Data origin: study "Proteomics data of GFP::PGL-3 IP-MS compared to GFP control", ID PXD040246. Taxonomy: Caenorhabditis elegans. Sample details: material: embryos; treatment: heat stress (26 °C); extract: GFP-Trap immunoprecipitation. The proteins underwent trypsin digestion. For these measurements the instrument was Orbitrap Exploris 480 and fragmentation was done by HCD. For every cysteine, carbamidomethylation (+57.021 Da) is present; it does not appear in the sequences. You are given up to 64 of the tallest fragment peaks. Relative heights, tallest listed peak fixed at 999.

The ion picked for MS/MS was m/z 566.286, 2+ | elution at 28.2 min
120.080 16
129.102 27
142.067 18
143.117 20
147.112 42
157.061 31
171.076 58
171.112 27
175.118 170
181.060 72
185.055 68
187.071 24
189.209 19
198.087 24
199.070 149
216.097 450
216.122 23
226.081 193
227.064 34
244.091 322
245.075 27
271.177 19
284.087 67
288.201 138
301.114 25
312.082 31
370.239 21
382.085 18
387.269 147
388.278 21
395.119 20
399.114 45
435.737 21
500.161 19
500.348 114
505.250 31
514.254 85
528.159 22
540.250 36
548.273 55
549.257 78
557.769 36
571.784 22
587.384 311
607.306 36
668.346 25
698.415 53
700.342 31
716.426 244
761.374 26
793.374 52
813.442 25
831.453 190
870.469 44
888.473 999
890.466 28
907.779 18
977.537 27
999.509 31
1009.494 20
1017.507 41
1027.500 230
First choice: NEGDESLVLR [high, 99%]
Modifications: none; Formula: C46H78N14O19; Monoisotopic mass: 1130.5568 Da; Share of listed intensity explained: 72%; Bonds covered: 9 of 9; From protein: Guanyl-specific ribonuclease pgl-1 (pgl-1, Q9TZQ3); Organism: Caenorhabditis elegans; Observed mass: 1130.557 Da
Explained peaks: y1 175.118 | int(EG) 187.071 | a2 216.097 | b2-H2O 226.081 | b2-NH3 227.064 | b2 244.091 | int(DE) 245.075 | y2-NH3 271.177 | b3-NH3 284.087 | y2 288.201 | b3 301.114 | y3-NH3 370.239 | y3 387.269 | b4-NH3 399.114 | y8-H2O 2+ 435.737 | y4 500.348 | b5-NH3 528.159 | precursor-NH3 2+ 557.769 | y5 587.384 | y6-H2O 698.415 | y6 716.426 | y7-H2O 813.442 | y7 831.453 | y8-H2O 870.469 | y8 888.473 | y9-H2O 999.509 | y9 1017.507